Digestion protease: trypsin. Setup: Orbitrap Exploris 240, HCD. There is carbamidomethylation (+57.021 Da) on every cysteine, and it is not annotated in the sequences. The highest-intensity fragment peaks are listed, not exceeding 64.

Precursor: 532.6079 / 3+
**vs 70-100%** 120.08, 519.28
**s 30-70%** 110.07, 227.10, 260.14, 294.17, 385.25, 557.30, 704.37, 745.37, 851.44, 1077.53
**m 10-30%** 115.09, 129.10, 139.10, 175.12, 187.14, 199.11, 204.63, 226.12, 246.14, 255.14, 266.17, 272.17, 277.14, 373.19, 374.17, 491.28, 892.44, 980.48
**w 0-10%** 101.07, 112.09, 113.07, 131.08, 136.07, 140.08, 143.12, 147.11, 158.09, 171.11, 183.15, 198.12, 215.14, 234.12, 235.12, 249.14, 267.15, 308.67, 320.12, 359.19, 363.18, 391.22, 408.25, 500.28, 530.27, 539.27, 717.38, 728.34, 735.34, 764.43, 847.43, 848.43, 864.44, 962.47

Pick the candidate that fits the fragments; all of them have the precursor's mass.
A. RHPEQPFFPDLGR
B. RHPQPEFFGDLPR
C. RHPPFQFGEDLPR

Candidate B.

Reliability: very high
Peak labels: 101.07 -> imm(Q), 110.07 -> imm(H), 112.09 -> imm(R-NH3), 120.08 -> imm(F), 158.09 -> y1-NH3, 175.12 -> y1, 198.12 -> int PQ-CO, 199.11 -> int PE-CO, 226.12 -> int PQ, 227.10 -> int PE, 235.12 -> int HP, 255.14 -> y2-NH3, 260.14 -> b4++, 266.17 -> a2, 272.17 -> y2, 277.14 -> b2-NH3, 294.17 -> b2, 308.67 -> b5++, 320.12 -> int FGD, 363.18 -> int HPQ, 373.19 -> b6++, 374.17 -> int PEF, 385.25 -> y3, 391.22 -> b3, 491.28 -> a4, 500.28 -> y4, 519.28 -> b4, 530.27 -> y9-H2O++, 539.27 -> y9++, 557.30 -> y5, 704.37 -> y6, 717.38 -> a6, 728.34 -> b6-NH3, 745.37 -> b6, 851.44 -> y7, 864.44 -> a7, 892.44 -> b7, 962.47 -> y8-H2O, 980.48 -> y8, 1077.53 -> y9